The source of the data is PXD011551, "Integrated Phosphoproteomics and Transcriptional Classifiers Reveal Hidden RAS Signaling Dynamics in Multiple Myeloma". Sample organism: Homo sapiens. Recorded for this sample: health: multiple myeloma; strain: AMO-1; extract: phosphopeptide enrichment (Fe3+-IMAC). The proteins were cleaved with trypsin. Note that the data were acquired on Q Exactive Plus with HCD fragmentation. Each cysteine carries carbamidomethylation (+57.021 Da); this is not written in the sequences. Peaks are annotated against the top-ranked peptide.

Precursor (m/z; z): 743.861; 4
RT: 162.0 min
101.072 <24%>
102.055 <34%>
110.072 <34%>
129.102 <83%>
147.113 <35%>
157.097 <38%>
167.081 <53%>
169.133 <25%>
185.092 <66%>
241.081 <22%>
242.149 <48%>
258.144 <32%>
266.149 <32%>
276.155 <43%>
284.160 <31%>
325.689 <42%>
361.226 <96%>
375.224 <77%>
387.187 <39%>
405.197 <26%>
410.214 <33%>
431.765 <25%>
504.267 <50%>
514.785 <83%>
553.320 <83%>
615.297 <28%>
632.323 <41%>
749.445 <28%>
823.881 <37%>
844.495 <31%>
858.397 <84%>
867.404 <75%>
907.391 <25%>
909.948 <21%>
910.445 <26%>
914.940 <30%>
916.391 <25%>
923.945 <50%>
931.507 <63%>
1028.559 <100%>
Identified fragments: y1 = 147.113 | y2 = 276.155 | y3 = 405.197 | y4 = 504.267 | y5 = 632.323 | y8 = 931.507 | y9 = 1028.559 | y9++ = 514.785 | b16++ = 916.391 | y1-H2O = 129.102 | y2-H2O = 258.144 | y3-H2O = 387.187 | y5-NH3 = 615.297 | b6-H3PO4 = 553.320 | b7-H3PO4++ = 325.689 | b8-H3PO4 = 749.445 | b8-H3PO4++ = 375.224 | b9-H3PO4++ = 431.765 | b15-H3PO4++ = 823.881 | b16-H3PO4++ = 867.404 | b16-H2O++ = 907.391 | b17-H3PO4++ = 923.945 | int(PS-CO) = 157.097 | int(PS-H2O) = 167.081 | int(PS) = 185.092 | int(LQ) = 242.149 | int(PSV-H2O) = 266.149 | int(PSV) = 284.160 | imm. Q = 101.072 | imm. E = 102.055 | imm. H = 110.072
Best match: RKGAAS[Phospho]PVLQEDHCDSLPSVLQVEEK (almost certain, 99%)
Mods: phosphorylation on S6 | Calculated mass: 2971.4111 Da | Explained intensity: 80% | Bond coverage: 8 of 25 | Protein match: Junction-mediating and -regulatory protein (JMY, Q8N9B5) | Taxon: Homo sapiens | Neutral mass: 2971.415 Da | Order taken from the database: R1-S16, S19-L21